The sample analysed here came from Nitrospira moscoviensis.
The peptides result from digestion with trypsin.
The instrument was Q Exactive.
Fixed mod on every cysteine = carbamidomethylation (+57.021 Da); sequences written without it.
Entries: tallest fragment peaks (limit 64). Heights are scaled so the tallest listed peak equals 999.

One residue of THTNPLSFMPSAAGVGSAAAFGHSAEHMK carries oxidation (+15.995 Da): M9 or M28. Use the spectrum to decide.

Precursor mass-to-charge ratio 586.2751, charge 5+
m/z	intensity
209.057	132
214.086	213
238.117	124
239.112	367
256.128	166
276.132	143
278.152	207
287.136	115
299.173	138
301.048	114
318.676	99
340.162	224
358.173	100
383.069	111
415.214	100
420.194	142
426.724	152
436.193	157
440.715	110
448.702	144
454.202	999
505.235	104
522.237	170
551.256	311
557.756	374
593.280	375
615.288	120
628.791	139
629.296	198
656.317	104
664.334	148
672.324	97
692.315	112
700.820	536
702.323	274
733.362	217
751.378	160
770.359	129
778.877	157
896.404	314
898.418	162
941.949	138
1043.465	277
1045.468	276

What is seen for y10^2 at 557.756, y11^2 at 593.280 and y14^2 at 700.820 fits M9 and does not fit M28. M9 is the site: THTNPLSFM[Oxidation]PSAAGVGSAAAFGHSAEHMK.

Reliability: 99%
Ions assigned: 278.152 y2, 415.214 y3, 615.288 y5, 702.323 y6, 420.194 y7^2, 896.404 y8, 448.702 y8^2, 1043.465 y9, 522.237 y9^2, 557.756 y10^2, 593.280 y11^2, 628.791 y12^2, 672.324 y13^2, 700.820 y14^2, 778.877 y16^2, 941.949 y20^2, 239.112 b2, 340.162 b3, 454.202 b4, 551.256 b5, 276.132 b5^2, 664.334 b6, 751.378 b7, 1045.468 b9, 692.315 y14-NH3^2, 770.359 y16-NH3^2, 436.193 b4-H2O, 733.362 b7-H2O, 440.715 b8-H2O^2, 898.418 b19-H2O^2, 238.117 int. PSA-H2O, 256.128 int. PSA, 287.136 int. SAAG, 299.173 int. AAGV, 629.296 y12^2 isotope